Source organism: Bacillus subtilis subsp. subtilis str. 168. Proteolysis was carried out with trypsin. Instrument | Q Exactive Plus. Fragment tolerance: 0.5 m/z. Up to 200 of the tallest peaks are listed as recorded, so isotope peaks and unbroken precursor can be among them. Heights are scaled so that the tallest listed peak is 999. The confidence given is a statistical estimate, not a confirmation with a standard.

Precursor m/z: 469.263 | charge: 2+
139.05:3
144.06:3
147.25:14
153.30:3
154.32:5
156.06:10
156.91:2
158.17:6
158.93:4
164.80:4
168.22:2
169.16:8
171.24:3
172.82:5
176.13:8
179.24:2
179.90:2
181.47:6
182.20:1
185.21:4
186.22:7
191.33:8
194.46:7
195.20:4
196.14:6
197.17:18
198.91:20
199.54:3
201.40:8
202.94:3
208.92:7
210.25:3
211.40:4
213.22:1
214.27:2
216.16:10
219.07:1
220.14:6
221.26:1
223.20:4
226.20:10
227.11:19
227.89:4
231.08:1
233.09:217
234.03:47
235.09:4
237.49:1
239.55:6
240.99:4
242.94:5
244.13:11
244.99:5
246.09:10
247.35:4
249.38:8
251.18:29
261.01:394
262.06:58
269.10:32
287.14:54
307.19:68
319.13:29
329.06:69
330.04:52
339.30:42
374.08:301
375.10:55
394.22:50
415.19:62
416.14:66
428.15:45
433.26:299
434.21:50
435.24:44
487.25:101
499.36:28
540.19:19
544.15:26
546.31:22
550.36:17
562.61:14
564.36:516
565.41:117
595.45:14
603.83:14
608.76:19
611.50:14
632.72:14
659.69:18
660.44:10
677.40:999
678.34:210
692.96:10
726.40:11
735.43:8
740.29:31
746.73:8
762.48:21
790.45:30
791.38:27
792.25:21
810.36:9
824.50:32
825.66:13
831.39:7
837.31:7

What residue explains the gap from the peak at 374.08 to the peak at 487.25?
Peak-to-peak difference 113.17; matches leucine or isoleucine (L/I), residue mass 113.08.

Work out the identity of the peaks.
677.40: y6, 564.36: y5, 261.01: b2, 374.08: b3, 433.26: y4-H2O, 233.09: a2, 678.34: y6+i, 565.41: y5+i, 487.25: b4, 307.19: y2, 375.10: b3+i, 394.22: y3, 339.30: y6^2, 824.50: y7, 546.31: y5-H2O, 825.66: y7+i

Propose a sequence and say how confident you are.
{"LFLIGSC(cam)K": 0.99}

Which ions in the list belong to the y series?
y2, y3, y5, y6 and y7.

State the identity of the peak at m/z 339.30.
The ion observed at m/z 339.30 is y6^2. It represents the last 6 residues (LIGSCK), charge 2+.

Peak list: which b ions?
b2, b3 and b4.

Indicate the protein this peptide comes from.
ATP-dependent helicase/nuclease subunit A (addA, P23478), residues 878 to 885.